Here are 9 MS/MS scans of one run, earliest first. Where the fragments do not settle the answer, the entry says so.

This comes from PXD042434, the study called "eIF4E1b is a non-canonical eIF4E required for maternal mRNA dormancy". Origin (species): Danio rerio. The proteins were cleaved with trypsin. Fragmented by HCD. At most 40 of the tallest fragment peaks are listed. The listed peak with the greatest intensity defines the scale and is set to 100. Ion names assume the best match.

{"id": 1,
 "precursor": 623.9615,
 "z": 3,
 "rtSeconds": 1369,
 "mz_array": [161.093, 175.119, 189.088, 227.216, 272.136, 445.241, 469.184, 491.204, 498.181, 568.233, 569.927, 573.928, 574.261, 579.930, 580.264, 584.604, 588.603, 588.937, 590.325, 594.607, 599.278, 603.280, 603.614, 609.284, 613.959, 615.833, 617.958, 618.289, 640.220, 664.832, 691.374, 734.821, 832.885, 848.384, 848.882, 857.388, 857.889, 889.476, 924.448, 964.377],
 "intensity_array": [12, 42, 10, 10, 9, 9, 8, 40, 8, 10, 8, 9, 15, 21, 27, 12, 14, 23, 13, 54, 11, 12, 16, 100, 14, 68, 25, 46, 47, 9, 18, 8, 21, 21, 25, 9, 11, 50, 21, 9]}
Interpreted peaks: [(175.119, "y1 +R"), (590.325, "y5"), (691.374, "y6 +T"), (889.476, "y8 +PT"), (445.241, "y8++"), (615.833, "y11++ +QGR"), (189.088, "b2 +ST"), (640.220, "b6"), (491.204, "b9++ +QGR"), (734.821, "b14++"), (848.384, "b16++ +LN"), (272.136, "y2-NH3"), (664.832, "y12-NH3++"), (832.885, "y15-NH3++"), (964.377, "b9-NH3"), (161.093, "a2"), (617.958, "parent-H2O+++"), (618.289, "parent-NH3+++"), (848.882, "b16++ iso1")]
Sequence: STGEQDQGRPTTSTLNR with a sodium ion in place of a proton (+21.982 Da); the site is not settled
P(correct): 0.40
Competing matches: none

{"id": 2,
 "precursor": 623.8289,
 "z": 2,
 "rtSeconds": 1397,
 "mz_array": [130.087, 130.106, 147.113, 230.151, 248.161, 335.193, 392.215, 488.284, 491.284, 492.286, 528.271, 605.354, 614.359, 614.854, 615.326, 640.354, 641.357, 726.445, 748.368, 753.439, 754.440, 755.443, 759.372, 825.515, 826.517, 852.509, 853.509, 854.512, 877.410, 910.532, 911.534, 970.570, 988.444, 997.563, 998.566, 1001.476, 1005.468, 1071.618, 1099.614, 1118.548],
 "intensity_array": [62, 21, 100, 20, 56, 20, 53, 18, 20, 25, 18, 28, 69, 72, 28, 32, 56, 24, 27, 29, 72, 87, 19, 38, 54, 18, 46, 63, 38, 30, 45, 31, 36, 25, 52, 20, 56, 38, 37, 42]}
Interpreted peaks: [(147.113, "y1 +K"), (488.284, "y4 +NQV"), (748.368, "y6 +ME"), (877.410, "y7 +E"), (1005.468, "y8 +Q"), (1118.548, "y9 +L"), (759.372, "b6"), (1001.476, "b8 +NQ"), (130.087, "y1-NH3"), (988.444, "y8-NH3")]
Sequence: KLQEMENQVK
P(correct): 0.99
Competing matches: none
Backbone bonds with an ion: 7 of 9

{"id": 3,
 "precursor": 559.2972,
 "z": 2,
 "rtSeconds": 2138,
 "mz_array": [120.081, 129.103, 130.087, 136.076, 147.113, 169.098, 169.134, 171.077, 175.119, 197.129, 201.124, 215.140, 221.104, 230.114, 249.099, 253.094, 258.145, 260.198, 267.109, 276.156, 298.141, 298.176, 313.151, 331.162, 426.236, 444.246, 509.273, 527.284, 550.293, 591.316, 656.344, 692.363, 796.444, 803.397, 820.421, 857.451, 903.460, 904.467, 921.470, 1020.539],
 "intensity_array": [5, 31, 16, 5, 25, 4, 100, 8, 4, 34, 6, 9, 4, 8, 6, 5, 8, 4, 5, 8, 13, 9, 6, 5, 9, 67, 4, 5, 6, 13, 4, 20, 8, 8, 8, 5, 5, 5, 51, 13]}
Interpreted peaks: [(147.113, "y1 +K"), (276.156, "y2 +E"), (444.246, "y4 +PA"), (591.316, "y5 +F"), (692.363, "y6 +T"), (820.421, "y7 +Q"), (921.470, "y8 +T"), (1020.539, "y9 +V"), (197.129, "b2 +PV"), (298.176, "b3 +T"), (426.236, "b4 +Q"), (527.284, "b5 +T"), (129.103, "y1-H2O"), (130.087, "y1-NH3"), (258.145, "y2-H2O"), (803.397, "y7-NH3"), (903.460, "y8-H2O"), (509.273, "b5-H2O"), (656.344, "b6-H2O"), (169.134, "a2"), (550.293, "parent-H2O++"), (169.098, "int(PA)"), (201.124, "int(VT)"), (230.114, "int(TQ)"), (298.141, "int(PAE)"), (313.151, "int(TQT-H2O)"), (331.162, "int(TQT)"), (120.081, "imm(F)"), (904.467, "y8-H2O iso1")]
Sequence: PVTQTFPAEK
P(correct): 0.99
Competing matches: none
Backbone bonds with an ion: 8 of 9

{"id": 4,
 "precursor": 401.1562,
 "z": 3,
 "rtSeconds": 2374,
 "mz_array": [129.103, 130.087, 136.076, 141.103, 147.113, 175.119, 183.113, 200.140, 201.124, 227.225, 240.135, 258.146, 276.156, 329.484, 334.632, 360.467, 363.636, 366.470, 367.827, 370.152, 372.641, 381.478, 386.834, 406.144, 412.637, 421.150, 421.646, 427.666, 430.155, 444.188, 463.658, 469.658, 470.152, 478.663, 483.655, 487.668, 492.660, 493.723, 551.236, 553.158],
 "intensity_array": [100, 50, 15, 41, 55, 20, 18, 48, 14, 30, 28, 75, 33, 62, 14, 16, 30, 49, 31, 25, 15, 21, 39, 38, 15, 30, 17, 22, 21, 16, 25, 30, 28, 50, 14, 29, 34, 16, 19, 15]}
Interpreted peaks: [(147.113, "y1 +K"), (276.156, "y2 +E"), (430.155, "y7++"), (487.668, "y8++ +D"), (129.103, "y1-H2O"), (130.087, "y1-NH3"), (258.146, "y2-H2O"), (421.150, "y7-H2O++"), (421.646, "y7-NH3++"), (478.663, "y8-H2O++"), (200.140, "a2")]
Sequence: NLDDSIDDEK and a calcium ion in place of two protons (+37.947 Da), position not fixed by the fragments
P(correct): 0.40
Competing matches: none

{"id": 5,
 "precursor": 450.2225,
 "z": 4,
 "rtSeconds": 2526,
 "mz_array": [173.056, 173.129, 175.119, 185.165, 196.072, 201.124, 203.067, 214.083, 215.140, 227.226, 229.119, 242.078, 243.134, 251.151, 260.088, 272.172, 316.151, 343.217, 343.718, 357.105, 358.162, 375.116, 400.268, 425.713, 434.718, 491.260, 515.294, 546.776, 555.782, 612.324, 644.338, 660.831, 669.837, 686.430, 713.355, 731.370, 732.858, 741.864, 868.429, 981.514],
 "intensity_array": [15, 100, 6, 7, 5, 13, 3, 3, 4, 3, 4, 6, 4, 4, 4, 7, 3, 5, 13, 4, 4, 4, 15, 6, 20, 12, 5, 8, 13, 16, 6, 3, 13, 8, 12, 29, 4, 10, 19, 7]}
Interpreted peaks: [(175.119, "y1 +R"), (272.172, "y2 +P"), (400.268, "y3 +K"), (515.294, "y4 +D"), (644.338, "y5 +E"), (731.370, "y6 +S"), (868.429, "y7 +H"), (434.718, "y7++"), (981.514, "y8 +L"), (491.260, "y8++"), (555.782, "y9++ +E"), (612.324, "y10++ +L"), (669.837, "y11++ +D"), (713.355, "y12++ +S"), (741.864, "y13++ +G"), (201.124, "b2 +SI"), (316.151, "b3 +N(deam)"), (425.713, "y7-H2O++"), (546.776, "y9-H2O++"), (660.831, "y11-H2O++"), (732.858, "y13-H2O++"), (173.129, "a2"), (173.056, "int(N(deam)G)"), (203.067, "int(SD)"), (215.140, "int(LE-CO)"), (229.119, "int(IN(deam))"), (242.078, "int(N(deam)GS-H2O)"), (243.134, "int(LE)"), (251.151, "int(LH)"), (260.088, "int(N(deam)GS)"), (358.162, "int(DLE)"), (375.116, "int(N(deam)GSD)")]
Sequence: SIN(deam)GSDLELHSEDKPR
P(correct): 0.98
Competing matches: none
Backbone bonds with an ion: 14 of 15

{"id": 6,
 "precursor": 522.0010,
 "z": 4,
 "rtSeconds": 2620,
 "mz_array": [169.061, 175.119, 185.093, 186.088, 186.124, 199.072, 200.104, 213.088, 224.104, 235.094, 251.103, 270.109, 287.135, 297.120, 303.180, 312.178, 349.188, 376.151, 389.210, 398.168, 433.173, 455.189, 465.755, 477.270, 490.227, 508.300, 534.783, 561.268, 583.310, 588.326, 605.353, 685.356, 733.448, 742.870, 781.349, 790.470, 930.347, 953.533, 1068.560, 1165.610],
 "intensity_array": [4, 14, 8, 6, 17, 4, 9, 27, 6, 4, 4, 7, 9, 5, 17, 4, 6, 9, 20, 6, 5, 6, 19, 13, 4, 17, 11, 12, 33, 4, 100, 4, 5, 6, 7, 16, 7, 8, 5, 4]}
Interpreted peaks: [(175.119, "y1 +R"), (312.178, "y2 +H"), (508.300, "y4 +PV"), (605.353, "y5 +P"), (303.180, "y5++"), (733.448, "y6 +K"), (790.470, "y7 +G"), (953.533, "y8 +Y"), (477.270, "y8++"), (1068.560, "y9 +D"), (534.783, "y9++"), (1165.610, "y10 +P"), (583.310, "y10++"), (389.210, "y10+++"), (685.356, "y12++ +GF"), (742.870, "y13++ +N(deam)"), (588.326, "y5-NH3"), (199.072, "b2-H2O"), (270.109, "b3-H2O"), (398.168, "b4-H2O"), (455.189, "b5-H2O"), (185.093, "int(PD-CO)"), (186.088, "int(QG)"), (186.124, "int(GK)"), (200.104, "int(AQ)"), (213.088, "int(PD)"), (287.135, "int(SAQ)"), (349.188, "int(YGK)"), (376.151, "int(PDY)"), (433.173, "int(PDYG)"), (561.268, "int(PDYGK)")]
Sequence: ESAQGQN(deam)GFPDYGKPPVHR
P(correct): 0.90
Competing matches: none
Backbone bonds with an ion: 11 of 18

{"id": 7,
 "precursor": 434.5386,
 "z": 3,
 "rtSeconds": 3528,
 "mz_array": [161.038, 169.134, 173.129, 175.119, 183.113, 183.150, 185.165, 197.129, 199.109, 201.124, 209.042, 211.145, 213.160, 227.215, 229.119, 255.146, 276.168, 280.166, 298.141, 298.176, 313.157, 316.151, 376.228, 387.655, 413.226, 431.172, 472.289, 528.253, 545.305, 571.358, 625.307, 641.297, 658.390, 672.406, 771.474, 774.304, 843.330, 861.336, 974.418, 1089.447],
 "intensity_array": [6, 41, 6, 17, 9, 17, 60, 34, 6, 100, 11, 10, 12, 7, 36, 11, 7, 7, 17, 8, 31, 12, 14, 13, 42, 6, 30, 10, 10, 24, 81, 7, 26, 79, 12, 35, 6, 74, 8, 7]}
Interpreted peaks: [(175.119, "y1 +R"), (276.168, "y2 +T"), (413.226, "y3 +H"), (528.253, "y4 +D"), (625.307, "y5 +P"), (313.157, "y5++"), (774.304, "y6 +C[+45.9877]"), (387.655, "y6++"), (861.336, "y7 +S"), (431.172, "y7++"), (974.418, "y8 +L"), (1089.447, "y9 +D"), (213.160, "b2 +VL"), (843.330, "y7-H2O"), (185.165, "a2"), (173.129, "int(LS-CO)"), (183.113, "int(LS-H2O)"), (201.124, "int(LS)"), (229.119, "int(LD)"), (298.141, "int(DLS-H2O)"), (316.151, "int(DLS)")]
Sequence: VLDLSC[+45.9877]PDHTR
P(correct): 0.90
Competing matches: none

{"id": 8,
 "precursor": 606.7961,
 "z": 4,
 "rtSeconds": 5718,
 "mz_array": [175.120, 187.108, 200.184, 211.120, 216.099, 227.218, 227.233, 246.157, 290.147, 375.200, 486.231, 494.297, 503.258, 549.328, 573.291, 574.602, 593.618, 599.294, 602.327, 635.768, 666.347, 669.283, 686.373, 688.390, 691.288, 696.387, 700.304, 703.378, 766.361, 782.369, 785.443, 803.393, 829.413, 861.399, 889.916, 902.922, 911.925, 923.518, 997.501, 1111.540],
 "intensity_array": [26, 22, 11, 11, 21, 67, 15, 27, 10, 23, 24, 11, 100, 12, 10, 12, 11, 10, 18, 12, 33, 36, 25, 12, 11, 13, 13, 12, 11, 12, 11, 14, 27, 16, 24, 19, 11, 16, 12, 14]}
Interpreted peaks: [(175.120, "y1 +R"), (246.157, "y2 +A"), (375.200, "y3 +E"), (503.258, "y4 +Q"), (602.327, "y5 +V"), (703.378, "y6 +T"), (635.768, "y11++"), (573.291, "b5"), (686.373, "b6 +L"), (785.443, "b7 +V"), (861.399, "b15++"), (911.925, "b16++ +T"), (486.231, "y4-NH3"), (691.288, "y12-NH3++"), (902.922, "b16-H2O++")]
Sequence: KLESDLVQIQGEVEDTVQEAR + a calcium ion in place of two protons (+37.947 Da) (site open)
P(correct): 0.90
Competing matches: none

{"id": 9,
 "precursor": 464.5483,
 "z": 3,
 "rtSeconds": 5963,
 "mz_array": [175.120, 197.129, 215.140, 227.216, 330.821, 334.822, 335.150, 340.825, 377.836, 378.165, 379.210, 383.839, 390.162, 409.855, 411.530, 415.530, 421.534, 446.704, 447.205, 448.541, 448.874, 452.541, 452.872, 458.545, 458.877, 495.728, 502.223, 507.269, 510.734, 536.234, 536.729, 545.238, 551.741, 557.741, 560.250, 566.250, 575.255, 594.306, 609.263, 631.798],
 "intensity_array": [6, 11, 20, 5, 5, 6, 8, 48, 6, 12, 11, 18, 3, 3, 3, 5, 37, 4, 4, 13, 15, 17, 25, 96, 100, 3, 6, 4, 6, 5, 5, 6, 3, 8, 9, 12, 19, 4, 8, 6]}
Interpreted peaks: no assignments
Sequence: unknown